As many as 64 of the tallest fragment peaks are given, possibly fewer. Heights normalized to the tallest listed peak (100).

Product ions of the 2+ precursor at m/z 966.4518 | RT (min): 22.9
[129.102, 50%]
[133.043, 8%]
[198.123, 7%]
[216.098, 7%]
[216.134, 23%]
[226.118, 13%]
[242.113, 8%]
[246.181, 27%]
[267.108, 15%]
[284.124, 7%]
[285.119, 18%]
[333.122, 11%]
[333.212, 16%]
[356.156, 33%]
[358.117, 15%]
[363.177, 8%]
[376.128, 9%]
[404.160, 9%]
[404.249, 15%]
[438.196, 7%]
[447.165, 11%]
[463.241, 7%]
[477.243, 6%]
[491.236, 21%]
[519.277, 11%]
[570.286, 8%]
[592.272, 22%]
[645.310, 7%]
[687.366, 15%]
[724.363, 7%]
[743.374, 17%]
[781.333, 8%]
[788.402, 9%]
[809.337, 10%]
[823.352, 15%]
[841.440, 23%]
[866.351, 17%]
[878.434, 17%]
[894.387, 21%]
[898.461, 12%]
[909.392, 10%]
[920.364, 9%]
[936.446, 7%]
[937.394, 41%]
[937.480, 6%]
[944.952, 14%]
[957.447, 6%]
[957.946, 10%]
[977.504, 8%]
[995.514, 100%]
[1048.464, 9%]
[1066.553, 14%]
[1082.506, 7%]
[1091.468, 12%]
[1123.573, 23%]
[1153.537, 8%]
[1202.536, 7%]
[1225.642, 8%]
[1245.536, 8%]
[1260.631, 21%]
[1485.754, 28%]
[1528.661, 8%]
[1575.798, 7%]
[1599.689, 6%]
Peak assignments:
133.043 Imm-C(cam)
198.123 int. PQ-CO
216.098 b2
216.134 int. SK
226.118 int. PQ
246.181 y2
284.124 int. PAD
333.122 int. TC[Carbamidomethyl]A
333.212 y3
358.117 b3-H2O
363.177 int. PQH
376.128 b3
404.249 y4
438.196 int. PGPAD
447.165 b4
477.243 int. PGPGPA
491.236 int. PQHGA
519.277 y5
570.286 int. PADASK
687.366 y7
743.374 y16^2+
809.337 b7
841.440 y9
866.351 b8
898.461 y10
909.392 a9
920.364 b9-NH3
937.394 b9
957.447 prec-H2O^2+
957.946 prec-NH3^2+
977.504 y11-H2O
995.514 y11
1066.553 y12
1091.468 b11
1123.573 y13
1245.536 b13
1260.631 y14
1485.754 y16
1528.661 b16
1599.689 b17
Match: [Carbamyl]-ATC[Carbamidomethyl]APQHGAPGPGPADASKV [0.99]
Molecular formula: C80H126N26O28S
Calculated monoisotopic mass: 1930.8956 Da
Error: -3.4 ppm
Share of listed intensity explained: 66%
From protein: Filamin-A (FLNA, P21333)
Location: 2541-2560

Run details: Origin (species): Homo sapiens. Sample conditions: clinical group: histologically normal; time: adult; material: natural killer cells; extract: basic reversed-phase peptide fractionation; method: basic reversed-phase fractionation, LTQ Orbitrap Elite; fraction: 15. Peptides were fragmented with HCD.